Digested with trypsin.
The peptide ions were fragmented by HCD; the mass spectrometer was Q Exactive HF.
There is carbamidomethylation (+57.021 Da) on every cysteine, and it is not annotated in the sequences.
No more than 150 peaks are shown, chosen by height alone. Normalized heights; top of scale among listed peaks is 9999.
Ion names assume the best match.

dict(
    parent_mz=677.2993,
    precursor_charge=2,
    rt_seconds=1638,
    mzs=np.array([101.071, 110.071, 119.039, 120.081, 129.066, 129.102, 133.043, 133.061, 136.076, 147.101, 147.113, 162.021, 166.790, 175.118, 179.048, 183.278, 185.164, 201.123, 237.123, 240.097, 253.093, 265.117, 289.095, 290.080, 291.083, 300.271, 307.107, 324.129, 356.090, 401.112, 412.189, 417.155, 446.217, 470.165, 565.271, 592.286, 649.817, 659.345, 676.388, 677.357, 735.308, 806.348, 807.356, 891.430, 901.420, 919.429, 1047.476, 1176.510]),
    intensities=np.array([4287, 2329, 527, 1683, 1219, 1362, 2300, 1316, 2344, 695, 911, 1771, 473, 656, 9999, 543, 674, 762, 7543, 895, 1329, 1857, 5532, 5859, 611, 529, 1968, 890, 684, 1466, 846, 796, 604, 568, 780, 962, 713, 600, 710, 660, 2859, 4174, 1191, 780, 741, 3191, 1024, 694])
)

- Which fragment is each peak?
  179.048,y1
237.123,a2
290.080,y2-NH3
289.095,y2-H2O
101.071,imm Q
806.348,b7
919.429,b8
735.308,b6
136.076,imm Y
110.071,imm H
133.043,imm C(cam)
307.107,y2
265.117,b2
120.081,imm F
253.093,int(HD)
807.356,b7 isotope
1047.476,b9
324.129,int(AHD)
412.189,b3
417.155,y3-H2O
891.430,a8
901.420,b8-H2O
291.083,y2-NH3 isotope

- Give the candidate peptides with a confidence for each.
  TYFAHDALQQC (prob. 0.99)

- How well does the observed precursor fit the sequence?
  A theoretical m/z of 677.2982 puts the error at +1.6 ppm.

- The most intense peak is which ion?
  The peak at m/z 179.048 belongs to y1, i.e. the last residue (C), charge 1+.

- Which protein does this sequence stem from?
  Small ribosomal subunit protein uS17m (MRPS17, Q9Y2R5), residues 48 to 58.

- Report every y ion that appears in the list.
  y1 and y2.